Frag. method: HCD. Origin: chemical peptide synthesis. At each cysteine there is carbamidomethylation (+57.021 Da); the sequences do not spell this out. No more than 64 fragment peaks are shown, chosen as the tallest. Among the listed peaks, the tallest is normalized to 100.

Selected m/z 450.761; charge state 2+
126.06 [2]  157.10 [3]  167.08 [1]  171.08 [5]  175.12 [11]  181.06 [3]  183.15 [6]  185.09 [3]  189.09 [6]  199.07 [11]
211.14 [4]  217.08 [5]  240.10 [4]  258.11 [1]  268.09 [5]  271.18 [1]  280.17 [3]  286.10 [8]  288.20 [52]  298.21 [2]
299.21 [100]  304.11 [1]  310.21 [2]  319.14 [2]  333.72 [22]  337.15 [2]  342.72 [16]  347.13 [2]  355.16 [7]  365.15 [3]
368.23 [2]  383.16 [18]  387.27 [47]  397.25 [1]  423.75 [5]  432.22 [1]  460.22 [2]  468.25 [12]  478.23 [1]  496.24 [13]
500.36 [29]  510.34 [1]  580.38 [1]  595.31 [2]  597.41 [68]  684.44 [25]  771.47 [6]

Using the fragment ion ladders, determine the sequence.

The precursor, m/z 450.761 with charge state 2+, has neutral mass 899.507 Da.

y series (read from the C-terminus; start 19.018, water plus a proton):
y1 175.12: +156.10 = R
y2 288.20: +113.08 = L/I
y3 387.27: +99.07 = V
y4 500.36: +113.09 = L/I
y5 597.41: +97.05 = P
y6 684.44: +87.03 = S
y7 771.47: +87.03 = S
Step from the final y ion to the whole peptide (MH+): 129.04 = E

b ions read from the N-terminal end; the starting point is a proton (1.007):
b2 217.08: +216.07 = a gap, perhaps D + T, or E + S
b3 304.11: +87.03 = S

With a calculated mass of 899.508 Da, ESSPLVLR is the matched peptide. Telling L from I takes more than these masses.

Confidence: very high
Peak identities:
internal-SP-CO 157.10
internal-SP-H2O 167.08
y1 175.12
internal-PL-CO 183.15
internal-SP 185.09
a2 189.09
b2-H2O 199.07
internal-PL 211.14
b2 217.08
y2-NH3 271.18
b3-H2O 286.10
y2 288.20
y5²⁺ 299.21
b3 304.11
internal-PLV 310.21
y6-H2O²⁺ 333.72
y6²⁺ 342.72
b4-H2O 383.16
y3 387.27
b5-H2O 496.24
y4 500.36
y5-NH3 580.38
b6-H2O 595.31
y5 597.41
y6 684.44
y7 771.47